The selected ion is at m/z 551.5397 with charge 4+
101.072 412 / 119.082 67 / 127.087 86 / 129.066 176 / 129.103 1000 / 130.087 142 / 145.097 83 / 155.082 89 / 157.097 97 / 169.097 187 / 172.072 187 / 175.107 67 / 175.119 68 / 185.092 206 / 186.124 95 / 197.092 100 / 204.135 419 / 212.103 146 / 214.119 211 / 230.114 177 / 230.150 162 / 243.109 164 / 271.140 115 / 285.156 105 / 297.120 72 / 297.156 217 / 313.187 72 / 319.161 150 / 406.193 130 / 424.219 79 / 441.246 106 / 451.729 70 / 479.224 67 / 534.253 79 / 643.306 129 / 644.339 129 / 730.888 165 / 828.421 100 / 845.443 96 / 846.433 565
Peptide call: VNGAATTQGVQTTKPSKQSN(deam)GK (0.90)
PTMs: deamidation on N20 | Backbone bonds with an ion: 9 of 21 | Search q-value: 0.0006 | From protein: Immmunoglobulin lambda light chain variable region (IGL, A0A0A1E6M0) | Location: 175-196 | Species: Equus caballus | Measured neutral mass: 2202.130 Da | Order not shown by the fragments: V1-N2, A4-T6, T7-Q8, G9-K14, P15-K17, G21-K22
Fragment annotation:
y1-18	129.103
y8	846.433
y2	204.135
imm Q	101.072
b2	214.119
y14^2+	730.888
NGA internal	243.109
y3	319.161
y1-17	130.087
y4	406.193
PSKQSN(deam) internal	643.306
y6-18	644.339
b3	271.140
PSKQ internal	441.246
QGV internal	285.156
y8-18	828.421
b2-17	197.092
y16^2+	845.443
a2	186.124
y5	534.253
KPS internal	313.187

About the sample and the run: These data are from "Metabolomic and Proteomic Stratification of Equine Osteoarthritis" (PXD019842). The sample originates from Equus caballus. Sample conditions: material: synovial fluid; extract: native (no depletion). Cleaved with trypsin. Spectra from Q Exactive.